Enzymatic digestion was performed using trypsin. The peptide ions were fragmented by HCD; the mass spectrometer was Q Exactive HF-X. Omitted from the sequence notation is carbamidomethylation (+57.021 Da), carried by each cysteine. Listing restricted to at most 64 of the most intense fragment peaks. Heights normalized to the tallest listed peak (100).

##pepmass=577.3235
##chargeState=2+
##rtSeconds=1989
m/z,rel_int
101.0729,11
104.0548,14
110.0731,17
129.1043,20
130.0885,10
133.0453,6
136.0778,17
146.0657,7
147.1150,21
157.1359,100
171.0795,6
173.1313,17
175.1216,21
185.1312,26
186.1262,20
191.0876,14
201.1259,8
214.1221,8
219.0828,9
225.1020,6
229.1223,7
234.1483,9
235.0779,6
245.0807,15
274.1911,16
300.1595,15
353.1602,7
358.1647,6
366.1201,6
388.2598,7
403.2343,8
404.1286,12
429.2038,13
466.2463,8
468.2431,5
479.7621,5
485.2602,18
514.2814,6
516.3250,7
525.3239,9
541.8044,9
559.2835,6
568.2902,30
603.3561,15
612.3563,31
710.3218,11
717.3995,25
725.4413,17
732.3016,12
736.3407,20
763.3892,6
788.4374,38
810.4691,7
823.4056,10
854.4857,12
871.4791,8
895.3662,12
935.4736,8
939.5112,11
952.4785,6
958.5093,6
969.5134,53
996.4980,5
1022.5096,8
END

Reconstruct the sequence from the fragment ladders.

The precursor at m/z 577.3235 with charge 2+ has a neutral mass of 1152.632 Da.

Here is the y series, read from the C-terminus and starting from water plus a proton (19.018):
y1 147.1150: +128.0972 = K
y3 388.2598: +241.1448 = a gap consistent with L/I + Q
y4 525.3239: +137.0641 = H
y5 612.3563: +87.0324 = S
y6 725.4413: +113.0850 = L/I
y7 854.4857: +129.0444 = E
y8 969.5134: +115.0277 = D
Spacing between the final y ion and MH+: 184.13 = a gap consistent with A + L/I

With a proton (1.007) as the starting point, the b ladder from the N-terminus reads:
b2 185.1312: +184.1239 = a gap consistent with A + L/I
b3 300.1595: +115.0283 = D
b4 429.2038: +129.0443 = E

The steps fix (184.1239 Da)DELSH(241.1448 Da)K, where a mass stands for residues that they leave open. Each L may be isoleucine.

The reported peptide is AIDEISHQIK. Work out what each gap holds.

184.1239 = AI (calculated 184.121)
241.1448 = QI (calculated 241.143)
Calculated mass 1152.614 Da; observed 1152.632 Da.

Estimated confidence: 99%
Ions assigned:
- a2+, 157.1359
- y8+, 969.5134
- y5+, 612.3563
- b2+, 185.1312
- y1+, 147.1150
- y1-H2O+, 129.1043
- y8++, 485.2602
- y6+, 725.4413
- imm(H), 110.0731
- b3+, 300.1595
- b4+, 429.2038
- y7+, 854.4857
- imm(Q), 101.0729
- y1-NH3+, 130.0885
- y4+, 525.3239
- y9++, 541.8044
- internal-ISHQ, 466.2463
- internal-SHQ, 353.1602
- y3+, 388.2598
- internal-IDE, 358.1647
- y8-NH3+, 952.4785